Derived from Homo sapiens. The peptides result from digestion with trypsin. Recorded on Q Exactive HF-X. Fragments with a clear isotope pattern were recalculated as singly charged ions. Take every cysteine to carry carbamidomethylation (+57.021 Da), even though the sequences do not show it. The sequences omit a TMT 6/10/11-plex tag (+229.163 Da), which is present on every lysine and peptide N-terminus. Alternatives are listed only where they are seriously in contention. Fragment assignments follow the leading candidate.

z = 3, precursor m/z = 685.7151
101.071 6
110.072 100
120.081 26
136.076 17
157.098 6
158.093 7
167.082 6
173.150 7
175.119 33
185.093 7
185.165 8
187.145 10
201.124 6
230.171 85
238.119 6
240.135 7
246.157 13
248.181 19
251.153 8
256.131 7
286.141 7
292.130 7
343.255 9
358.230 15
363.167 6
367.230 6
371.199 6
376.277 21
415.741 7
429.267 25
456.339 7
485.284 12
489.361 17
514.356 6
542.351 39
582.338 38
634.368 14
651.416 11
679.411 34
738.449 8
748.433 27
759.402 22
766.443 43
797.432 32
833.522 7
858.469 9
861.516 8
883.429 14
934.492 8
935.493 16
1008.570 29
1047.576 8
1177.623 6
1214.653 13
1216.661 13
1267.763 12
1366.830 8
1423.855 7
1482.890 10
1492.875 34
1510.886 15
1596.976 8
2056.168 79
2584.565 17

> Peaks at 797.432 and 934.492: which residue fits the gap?
The spacing of 137.060 matches histidine (H), whose residue mass is 137.059.

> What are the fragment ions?
175.12 (y1); 634.37 (y5); 797.43 (y6); 934.49 (y7); 1047.58 (y8); 358.23 (b1); 429.27 (b2); 542.35 (b3); 679.41 (b4); 766.44 (b5); 1008.57 (b7); 158.09 (y1-NH3); 748.43 (b5-H2O); 861.52 (b6-H2O); 514.36 (a3); 651.42 (a4); 738.45 (a5); 201.12 (int SL); 251.15 (int LH); 292.13 (int YQ); 363.17 (int YQA); 101.07 (immonium Q); 110.07 (immonium H); 120.08 (immonium F); 136.08 (immonium Y); 230.17 (intact tag)

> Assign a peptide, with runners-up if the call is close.
QALHSLELHYQAFLR
ID confidence: high
Alternative assignments: none in contention

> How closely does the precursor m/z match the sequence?
Since the calculated m/z is 685.7161, the error works out to -1.4 ppm.

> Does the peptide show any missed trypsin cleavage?
No site was missed.

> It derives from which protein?
Plectin (PLEC, Q15149), residues 1061 to 1075.

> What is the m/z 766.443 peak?
It is b5 at m/z 766.443: the first 5 residues (QALHS), charge 1+.